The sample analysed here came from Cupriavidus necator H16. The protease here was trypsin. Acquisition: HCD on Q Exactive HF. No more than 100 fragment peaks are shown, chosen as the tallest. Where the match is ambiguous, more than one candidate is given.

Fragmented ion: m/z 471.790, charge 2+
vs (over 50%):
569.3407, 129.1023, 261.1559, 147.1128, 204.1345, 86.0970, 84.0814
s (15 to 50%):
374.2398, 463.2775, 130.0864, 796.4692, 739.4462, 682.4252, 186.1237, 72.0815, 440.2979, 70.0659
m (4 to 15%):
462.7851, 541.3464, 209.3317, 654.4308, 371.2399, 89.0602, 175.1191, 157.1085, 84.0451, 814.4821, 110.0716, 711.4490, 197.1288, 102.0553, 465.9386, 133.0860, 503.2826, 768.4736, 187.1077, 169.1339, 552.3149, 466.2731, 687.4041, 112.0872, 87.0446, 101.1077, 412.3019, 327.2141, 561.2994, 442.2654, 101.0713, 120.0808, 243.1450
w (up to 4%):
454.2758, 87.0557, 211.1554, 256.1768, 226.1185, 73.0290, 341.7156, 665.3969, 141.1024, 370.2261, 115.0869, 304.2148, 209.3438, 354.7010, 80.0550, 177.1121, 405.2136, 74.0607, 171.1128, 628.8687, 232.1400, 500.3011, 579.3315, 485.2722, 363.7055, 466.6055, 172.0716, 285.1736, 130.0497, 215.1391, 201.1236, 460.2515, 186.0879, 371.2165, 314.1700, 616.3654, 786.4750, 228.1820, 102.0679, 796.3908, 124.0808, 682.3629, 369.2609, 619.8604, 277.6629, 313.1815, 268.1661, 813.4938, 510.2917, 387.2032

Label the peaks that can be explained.
147.1128 y1
204.1345 y2
261.1559 y3
374.2398 y4
503.2826 y5
616.3654 y6
687.4041 y7
786.4750 y8
256.1768 b2
327.2141 b3
440.2979 b4
569.3407 b5
285.1736 b5++
682.4252 b6
341.7156 b6++
739.4462 b7
370.2261 b7++
796.4692 b8
129.1023 y1-H2O
130.0864 y1-NH3
186.1237 y2-H2O
187.1077 y2-NH3
243.1450 y3-H2O
485.2722 y5-H2O
552.3149 b5-NH3
665.3969 b6-NH3
228.1820 a2
412.3019 a4
541.3464 a5
654.4308 a6
711.4490 a7
768.4736 a8
462.7851 prec-H2O++
463.2775 prec-NH3++
171.1128 int(VA)
314.1700 int(ALE)
72.0815 Imm-V
84.0451 Imm-E-H2O
84.0814 Imm-K-NH3
86.0970 Imm-L/I
101.1077 Imm-K
102.0553 Imm-E
112.0872 Imm-R-NH3

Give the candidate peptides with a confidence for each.
RVALELGGK
Conf.: 99%

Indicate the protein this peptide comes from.
Aldehyde dehydrogenase family protein (H16_A1919, Q0KAF1), residues 241 to 249.

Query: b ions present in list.
b2, b3, b4, b5, b6, b7 and b8.

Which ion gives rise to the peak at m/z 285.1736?
That peak, m/z 285.1736, is b5++: the first 5 residues (RVALE), charge 2+.

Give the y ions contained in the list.
y1, y2, y3, y4, y5, y6, y7 and y8.